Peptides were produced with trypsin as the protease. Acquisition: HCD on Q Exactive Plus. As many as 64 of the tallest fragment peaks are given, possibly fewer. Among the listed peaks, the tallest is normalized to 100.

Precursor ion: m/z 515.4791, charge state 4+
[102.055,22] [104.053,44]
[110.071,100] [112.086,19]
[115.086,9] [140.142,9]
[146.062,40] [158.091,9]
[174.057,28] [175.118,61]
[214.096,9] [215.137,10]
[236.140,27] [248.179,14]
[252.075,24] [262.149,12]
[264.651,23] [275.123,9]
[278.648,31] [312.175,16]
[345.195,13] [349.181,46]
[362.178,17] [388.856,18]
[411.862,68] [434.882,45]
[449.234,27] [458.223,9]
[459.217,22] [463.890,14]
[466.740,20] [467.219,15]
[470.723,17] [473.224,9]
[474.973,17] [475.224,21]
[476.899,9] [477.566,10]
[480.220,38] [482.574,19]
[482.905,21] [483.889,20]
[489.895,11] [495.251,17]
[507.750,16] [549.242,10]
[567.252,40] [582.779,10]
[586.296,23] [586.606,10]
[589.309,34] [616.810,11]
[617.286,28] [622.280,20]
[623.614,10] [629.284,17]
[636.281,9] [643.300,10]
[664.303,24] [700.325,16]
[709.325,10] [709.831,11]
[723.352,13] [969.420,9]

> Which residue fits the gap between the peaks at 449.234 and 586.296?
Subtraction gives 137.062, which matches the residue mass of histidine (H) (137.059).

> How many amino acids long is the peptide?
16 residues long.

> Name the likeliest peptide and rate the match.
(ac)-MEIERDPNDGHHHHHR
Reliability: 90%
Lower-ranked matches: nothing close

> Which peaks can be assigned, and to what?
[(102.06, "E immonium"), (104.05, "M immonium"), (110.07, "H immonium"), (112.09, "R-NH3 immonium"), (146.06, "a1+"), (158.09, "y1-NH3+"), (174.06, "b1+"), (175.12, "y1+"), (312.18, "y2+"), (362.18, "y5++"), (449.23, "y3+"), (459.22, "y7++"), (549.24, "int(HHHH)"), (586.30, "y4+"), (622.28, "y10++"), (629.28, "y15+++"), (723.35, "y5+")]

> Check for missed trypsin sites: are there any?
The chain stayed uncut after R5, which makes 1.

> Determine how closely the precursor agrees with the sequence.
With a calculated m/z of 515.4819, the error comes to -5.5 ppm.

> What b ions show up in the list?
b1.

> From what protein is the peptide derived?
Uncharacterized protein isoform X6 (zgc:113516, A0AC58IV91), residues 1 to 16.